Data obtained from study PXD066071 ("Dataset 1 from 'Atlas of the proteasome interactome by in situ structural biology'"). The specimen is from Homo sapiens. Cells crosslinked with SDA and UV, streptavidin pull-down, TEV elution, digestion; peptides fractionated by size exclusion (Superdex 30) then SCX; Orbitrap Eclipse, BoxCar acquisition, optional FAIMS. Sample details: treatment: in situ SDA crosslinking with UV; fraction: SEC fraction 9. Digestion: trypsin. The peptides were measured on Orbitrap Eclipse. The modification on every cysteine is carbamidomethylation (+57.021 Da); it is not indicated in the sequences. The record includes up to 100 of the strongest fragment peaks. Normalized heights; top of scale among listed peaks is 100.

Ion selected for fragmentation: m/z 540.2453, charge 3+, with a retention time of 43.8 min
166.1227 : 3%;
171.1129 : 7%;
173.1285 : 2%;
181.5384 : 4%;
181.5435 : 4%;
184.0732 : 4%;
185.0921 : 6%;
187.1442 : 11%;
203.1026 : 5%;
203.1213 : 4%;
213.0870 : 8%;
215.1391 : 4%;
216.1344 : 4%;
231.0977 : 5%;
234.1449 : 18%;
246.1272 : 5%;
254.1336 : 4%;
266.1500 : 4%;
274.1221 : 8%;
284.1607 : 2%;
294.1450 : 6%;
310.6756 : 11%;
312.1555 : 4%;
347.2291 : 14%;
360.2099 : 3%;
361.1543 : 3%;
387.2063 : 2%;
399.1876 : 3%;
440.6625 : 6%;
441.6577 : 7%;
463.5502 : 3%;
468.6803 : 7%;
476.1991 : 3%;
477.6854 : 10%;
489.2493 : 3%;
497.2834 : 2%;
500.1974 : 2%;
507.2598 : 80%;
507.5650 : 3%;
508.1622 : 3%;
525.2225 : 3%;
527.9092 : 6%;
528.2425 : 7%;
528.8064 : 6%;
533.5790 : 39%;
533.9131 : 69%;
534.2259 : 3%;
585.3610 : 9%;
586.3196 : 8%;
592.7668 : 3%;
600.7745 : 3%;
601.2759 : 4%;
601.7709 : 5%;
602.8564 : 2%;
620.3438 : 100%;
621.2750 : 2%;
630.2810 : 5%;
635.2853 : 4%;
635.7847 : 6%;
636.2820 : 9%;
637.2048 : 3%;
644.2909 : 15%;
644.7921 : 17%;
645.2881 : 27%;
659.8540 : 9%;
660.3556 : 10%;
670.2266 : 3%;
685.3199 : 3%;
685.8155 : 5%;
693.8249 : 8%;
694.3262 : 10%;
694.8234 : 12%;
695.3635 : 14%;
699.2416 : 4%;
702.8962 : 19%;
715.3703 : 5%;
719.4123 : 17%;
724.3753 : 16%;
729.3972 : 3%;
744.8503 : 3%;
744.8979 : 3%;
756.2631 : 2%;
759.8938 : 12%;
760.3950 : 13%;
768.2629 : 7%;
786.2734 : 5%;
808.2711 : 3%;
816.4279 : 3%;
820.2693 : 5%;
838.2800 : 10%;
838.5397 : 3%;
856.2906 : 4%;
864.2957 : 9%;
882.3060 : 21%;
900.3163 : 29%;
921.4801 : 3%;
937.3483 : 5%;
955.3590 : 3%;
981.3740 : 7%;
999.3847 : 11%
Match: ETVSEESNVLCLSK, carrying an aluminium ion in place of three protons (+23.958 Da) at an undetermined site (90%)
Protein: Elongation factor 2 (EEF2, P13639)
Organism: Homo sapiens
Neutral mass: 1617.714 Da
Peak identities: y2 = 234.1449, y3 = 347.2291, y4 = 507.2598, y4^2 = 254.1336, y5 = 620.3438, y5^2 = 310.6756, y6 = 719.4123, y6^2 = 360.2099, y10^2 = 601.7709, y11^2 = 645.2881, y12^2 = 694.8234, y12^3 = 463.5502, b2 = 231.0977, b6 = 699.2416, b7 = 786.2734, b8 = 900.3163, b9 = 999.3847, y2-H2O = 216.1344, y4-H2O = 489.2493, y7-NH3 = 816.4279, y9-H2O^2 = 528.2425, y10-H2O^2 = 592.7668, y11-H2O^2 = 636.2820, y12-H2O^2 = 685.8155, b2-H2O = 213.0870, b3-H2O = 312.1555, b4-H2O = 399.1876, b7-H2O = 768.2629, b8-H2O = 882.3060, b9-H2O = 981.3740, a2 = 203.1026, int. LC-CO = 246.1272, int. LC = 274.1221, int. CLS = 361.1543, int. LCL = 387.2063